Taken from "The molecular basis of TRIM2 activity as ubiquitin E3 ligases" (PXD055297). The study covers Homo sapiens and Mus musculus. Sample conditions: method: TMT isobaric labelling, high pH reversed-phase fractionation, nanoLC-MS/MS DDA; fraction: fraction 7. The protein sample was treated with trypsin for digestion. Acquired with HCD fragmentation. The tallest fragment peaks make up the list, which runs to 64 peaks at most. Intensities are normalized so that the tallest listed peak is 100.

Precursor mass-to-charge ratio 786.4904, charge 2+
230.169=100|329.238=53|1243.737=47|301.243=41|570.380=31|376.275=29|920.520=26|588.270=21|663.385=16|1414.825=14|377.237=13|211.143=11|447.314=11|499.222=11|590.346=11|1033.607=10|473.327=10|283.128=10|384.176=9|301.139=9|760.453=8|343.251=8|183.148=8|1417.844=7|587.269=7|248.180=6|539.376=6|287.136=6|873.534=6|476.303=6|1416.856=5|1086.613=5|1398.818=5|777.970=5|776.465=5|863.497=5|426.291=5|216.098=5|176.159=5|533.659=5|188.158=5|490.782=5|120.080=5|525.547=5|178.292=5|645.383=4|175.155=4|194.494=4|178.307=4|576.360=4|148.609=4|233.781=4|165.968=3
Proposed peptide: (tmt)-VPLIGSLSEAK(tmt)
Conf.: 99%
Formula: C66[13C]8H128N14[15N]2O20; Calculated mass: 1570.9700 Da; Precursor mass error: -2.4 ppm; Bonds covered: 10 of 10; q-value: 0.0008; From protein: Glutaminyl-peptide cyclotransferase-like protein (Qpctl, Q8BH73); Residues: 71-81; Protein's organism: Mus musculus; Measured neutral mass: 1570.966 Da
Fragment annotation:
internal-PL-CO: 183.148
internal-PL: 211.143
intact tag: 230.169
a1: 301.243
b1: 329.238
y1: 376.275
b2: 426.291
y2: 447.314
b3: 539.376
y3: 576.360
y4-H2O: 645.383
y4: 663.385
y5: 776.465
prec-NH3^2: 777.970
y6: 863.497
y7: 920.520
y8: 1033.607
y10: 1243.737
Another precursor seems to contribute: (tmt)-FVNLGIEPPK(tmt)/2 at m/z 786.48, with y2 473.327, b2 476.303, y3 570.380, b3 590.346, b5 760.453, b6 873.534